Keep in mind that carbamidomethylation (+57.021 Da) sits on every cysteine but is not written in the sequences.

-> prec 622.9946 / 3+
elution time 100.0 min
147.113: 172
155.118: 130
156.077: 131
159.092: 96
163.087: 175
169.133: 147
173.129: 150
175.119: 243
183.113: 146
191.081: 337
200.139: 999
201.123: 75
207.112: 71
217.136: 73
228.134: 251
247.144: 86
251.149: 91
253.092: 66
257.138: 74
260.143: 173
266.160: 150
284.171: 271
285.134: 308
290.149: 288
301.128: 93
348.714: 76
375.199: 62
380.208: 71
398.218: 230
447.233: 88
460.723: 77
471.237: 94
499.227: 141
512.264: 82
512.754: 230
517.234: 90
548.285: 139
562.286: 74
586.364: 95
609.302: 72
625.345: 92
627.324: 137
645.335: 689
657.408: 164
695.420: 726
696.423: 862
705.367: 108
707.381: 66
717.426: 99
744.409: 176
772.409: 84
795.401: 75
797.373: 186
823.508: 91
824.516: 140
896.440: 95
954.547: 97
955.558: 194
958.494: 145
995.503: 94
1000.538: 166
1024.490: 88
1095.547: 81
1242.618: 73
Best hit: NIFHLFHDVVPTYHK (very high, 99%)
Error: +2.3 ppm | Intensity explained: 41% | Cleavages seen: 13 of 14 | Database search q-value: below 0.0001
Labelled peaks:
147.113: 172 y(1)
155.118: 130 unknown
156.077: 131 unknown
159.092: 96 unknown
163.087: 175 unknown
169.133: 147 unknown
173.129: 150 unknown
175.119: 243 unknown
183.113: 146 unknown
191.081: 337 unknown
200.139: 999 a(2)
201.123: 75 unknown
207.112: 71 unknown
217.136: 73 unknown
228.134: 251 b(2)
247.144: 86 unknown
251.149: 91 unknown
253.092: 66 unknown
257.138: 74 unknown
260.143: 173 unknown
266.160: 150 y(2)-H2O
284.171: 271 y(2)
285.134: 308 unknown
290.149: 288 unknown
301.128: 93 unknown
348.714: 76 unknown
375.199: 62 b(3)
380.208: 71 unknown
398.218: 230 int IFH
447.233: 88 y(3)
460.723: 77 unknown
471.237: 94 y(8)-NH3(2+)
499.227: 141 int FHDV
512.264: 82 b(4)
512.754: 230 b(8)(2+)
517.234: 90 unknown
548.285: 139 y(4)
562.286: 74 b(9)(2+)
586.364: 95 unknown
609.302: 72 unknown
625.345: 92 b(5)
627.324: 137 y(5)-H2O
645.335: 689 y(5)
657.408: 164 unknown
695.420: 726 unknown
696.423: 862 unknown
705.367: 108 unknown
707.381: 66 unknown
717.426: 99 unknown
744.409: 176 y(6)
772.409: 84 b(6)
795.401: 75 unknown
797.373: 186 unknown
823.508: 91 unknown
824.516: 140 unknown
896.440: 95 unknown
954.547: 97 unknown
955.558: 194 unknown
958.494: 145 y(8)
995.503: 94 unknown
1000.538: 166 unknown
1024.490: 88 b(8)
1095.547: 81 y(9)
1242.618: 73 y(10)

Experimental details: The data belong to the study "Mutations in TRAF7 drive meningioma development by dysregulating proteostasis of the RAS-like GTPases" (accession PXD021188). The sample was sourced from Homo sapiens. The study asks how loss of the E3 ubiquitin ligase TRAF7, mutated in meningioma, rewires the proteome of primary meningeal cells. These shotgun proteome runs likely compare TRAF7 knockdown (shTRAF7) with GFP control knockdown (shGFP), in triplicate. The sample: material: primary meningeal cells; extract: tryptic digest, total proteome. Digestion was done with trypsin. Measurements were performed with Q Exactive HF as the instrument.